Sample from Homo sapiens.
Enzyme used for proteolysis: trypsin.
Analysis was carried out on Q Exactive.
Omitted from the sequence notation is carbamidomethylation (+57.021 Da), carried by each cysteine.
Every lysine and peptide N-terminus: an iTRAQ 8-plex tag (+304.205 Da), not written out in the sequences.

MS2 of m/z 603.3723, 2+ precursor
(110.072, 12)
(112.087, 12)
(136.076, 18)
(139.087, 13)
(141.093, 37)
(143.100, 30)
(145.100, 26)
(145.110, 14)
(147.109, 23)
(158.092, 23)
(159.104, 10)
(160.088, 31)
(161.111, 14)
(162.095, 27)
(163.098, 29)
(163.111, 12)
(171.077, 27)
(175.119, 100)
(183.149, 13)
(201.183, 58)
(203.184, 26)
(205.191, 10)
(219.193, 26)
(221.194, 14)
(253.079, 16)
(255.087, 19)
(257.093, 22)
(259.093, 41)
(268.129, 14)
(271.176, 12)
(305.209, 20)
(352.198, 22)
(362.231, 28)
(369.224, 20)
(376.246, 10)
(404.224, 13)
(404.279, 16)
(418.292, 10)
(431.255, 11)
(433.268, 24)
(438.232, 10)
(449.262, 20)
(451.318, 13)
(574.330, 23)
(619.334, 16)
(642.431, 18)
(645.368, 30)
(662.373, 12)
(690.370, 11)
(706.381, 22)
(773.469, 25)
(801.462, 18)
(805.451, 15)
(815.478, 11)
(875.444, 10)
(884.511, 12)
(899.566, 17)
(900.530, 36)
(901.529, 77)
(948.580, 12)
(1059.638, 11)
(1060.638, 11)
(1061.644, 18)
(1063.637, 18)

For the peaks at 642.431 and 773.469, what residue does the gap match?
A residue mass of 131.040, that of methionine (M), matches the observed gap of 131.038.

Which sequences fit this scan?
{"QMAAVLLR": "almost certain, 99%"}

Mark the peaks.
{"y1": 175.12, "y6": 642.43, "y7": 773.47, "b1": 433.27, "b4": 706.38, "b5": 805.45, "y1-NH3": 158.09, "y2-NH3": 271.18, "b6-H2O": 900.53, "b6-NH3": 901.53, "immonium R-NH3": 112.09}

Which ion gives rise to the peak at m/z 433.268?
The identity of the m/z 433.268 peak is b1: the first residue (Q), charge 1+.

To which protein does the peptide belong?
Importin-5 (IPO5, O00410), residues 60 to 67.